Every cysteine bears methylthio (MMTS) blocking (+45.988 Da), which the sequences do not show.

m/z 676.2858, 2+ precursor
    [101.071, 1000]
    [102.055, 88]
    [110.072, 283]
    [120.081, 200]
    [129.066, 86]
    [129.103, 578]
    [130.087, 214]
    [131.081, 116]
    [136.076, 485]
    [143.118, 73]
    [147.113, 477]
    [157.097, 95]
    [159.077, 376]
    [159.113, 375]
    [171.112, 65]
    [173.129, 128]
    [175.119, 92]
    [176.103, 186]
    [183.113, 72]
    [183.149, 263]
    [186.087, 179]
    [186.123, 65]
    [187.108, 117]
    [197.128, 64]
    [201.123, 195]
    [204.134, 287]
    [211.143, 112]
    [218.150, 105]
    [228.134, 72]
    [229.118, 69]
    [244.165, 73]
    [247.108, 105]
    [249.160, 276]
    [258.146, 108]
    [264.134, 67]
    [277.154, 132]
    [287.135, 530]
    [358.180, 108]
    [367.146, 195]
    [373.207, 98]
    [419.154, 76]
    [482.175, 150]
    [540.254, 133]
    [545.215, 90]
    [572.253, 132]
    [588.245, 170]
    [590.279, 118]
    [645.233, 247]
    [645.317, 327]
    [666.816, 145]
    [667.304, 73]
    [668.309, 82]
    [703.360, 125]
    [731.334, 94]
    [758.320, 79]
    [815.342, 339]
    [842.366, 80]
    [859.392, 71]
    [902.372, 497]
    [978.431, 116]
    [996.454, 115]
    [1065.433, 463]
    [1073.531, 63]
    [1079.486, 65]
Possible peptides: {"TGQYSGIYDCAK": 0.99}
PTMs: only the fixed ones; Formula: C57H86N14O20S2; Mass error: -1.0 ppm; Backbone bonds with an ion: 10 of 11; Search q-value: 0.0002; From protein: Mitochondrial adenyl nucleotide antiporter SLC25A24 (SLC25A24, Q6NUK1); Measured neutral mass: 1350.557 Da; Order not shown by the fragments: T1-G2
Peak annotations:
m/z 101.071: imm. Q
m/z 129.103: y1-H2O
m/z 130.087: y1-NH3
m/z 131.081: a2
m/z 136.076: imm. Y
m/z 147.113: y1
m/z 159.077: b2
m/z 201.123: y2-NH3
m/z 218.150: y2
m/z 258.146: int(SGI)
m/z 287.135: b3
m/z 367.146: y3
m/z 482.175: y4
m/z 588.245: y10-H2O^2
m/z 645.233: y5
m/z 758.320: y6
m/z 815.342: y7
m/z 902.372: y8
m/z 1065.433: y9

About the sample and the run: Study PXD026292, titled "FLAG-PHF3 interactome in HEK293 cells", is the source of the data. The sample material stems from Homo sapiens. Anti-FLAG M2 immunoprecipitation from transfected HEK293T lysates, glycine elution, reduction/alkylation, trypsin digest, C18 StageTip desalting; nanoLC (PepMap C18, 120 min gradient) on Q Exactive, data-dependent top-12 MS/MS. Protein cleavage by trypsin. Acquisition: HCD on Q Exactive.